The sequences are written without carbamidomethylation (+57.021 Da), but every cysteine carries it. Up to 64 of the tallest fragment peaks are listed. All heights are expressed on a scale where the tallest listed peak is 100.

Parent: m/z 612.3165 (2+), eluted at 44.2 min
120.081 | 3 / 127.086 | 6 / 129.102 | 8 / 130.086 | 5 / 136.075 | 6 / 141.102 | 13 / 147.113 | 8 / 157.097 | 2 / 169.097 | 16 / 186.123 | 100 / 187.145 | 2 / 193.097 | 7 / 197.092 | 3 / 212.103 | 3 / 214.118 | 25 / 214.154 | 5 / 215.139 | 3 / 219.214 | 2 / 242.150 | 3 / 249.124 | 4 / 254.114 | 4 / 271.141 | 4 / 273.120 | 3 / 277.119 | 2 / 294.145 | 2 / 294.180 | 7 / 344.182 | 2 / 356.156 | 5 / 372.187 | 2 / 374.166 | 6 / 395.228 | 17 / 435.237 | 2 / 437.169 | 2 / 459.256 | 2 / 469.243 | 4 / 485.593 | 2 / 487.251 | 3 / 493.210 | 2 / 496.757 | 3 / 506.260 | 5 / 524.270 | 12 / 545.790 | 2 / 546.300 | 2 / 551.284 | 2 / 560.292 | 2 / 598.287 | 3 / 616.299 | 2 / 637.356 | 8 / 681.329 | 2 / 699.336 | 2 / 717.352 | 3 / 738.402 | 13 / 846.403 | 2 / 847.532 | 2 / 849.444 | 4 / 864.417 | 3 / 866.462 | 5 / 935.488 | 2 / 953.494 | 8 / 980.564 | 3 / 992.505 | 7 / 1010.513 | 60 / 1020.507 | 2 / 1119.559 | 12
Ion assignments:
m/z 120.081: Imm-F
m/z 129.102: y1-H2O
m/z 130.086: y1-NH3
m/z 147.113: y1
m/z 157.097: int(VG)
m/z 186.123: a2
m/z 187.145: int(TL-CO)
m/z 197.092: b2-NH3
m/z 214.118: b2
m/z 215.139: int(TL)
m/z 249.124: int(TF)
m/z 254.114: b3-NH3
m/z 271.141: b3
m/z 273.120: int(GSQ)
m/z 294.180: y2
m/z 344.182: int(TLQ(+0.98))
m/z 372.187: int(VGSQ)
m/z 374.166: int(GSQT)
m/z 395.228: y3
m/z 496.757: y9-H2O++
m/z 506.260: y4-H2O
m/z 524.270: y4
m/z 637.356: y5
m/z 738.402: y6
m/z 866.462: y7
m/z 935.488: y8-H2O
m/z 953.494: y8
m/z 992.505: y9-H2O
m/z 1010.513: y9
Top candidate: NVGSQTLQ(+0.98)TFK - 0.99
Molecular formula: C53H86N14O19; Calculated monoisotopic mass: 1222.6194 Da; Precursor error: -0.8 ppm; Bonds covered: 9 of 10; Observed mass: 1222.618 Da; Residues the ladder does not order: N1-V2

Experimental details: The sample comes from Homo sapiens. Conditions of this sample: clinical group: histologically normal; time: adult; material: platelets; extract: SDS-PAGE gel protein fractionation; method: gel fractionation, LTQ Orbitrap Elite; fraction: 10. Proteins were digested with trypsin. Method used for fragmentation: HCD.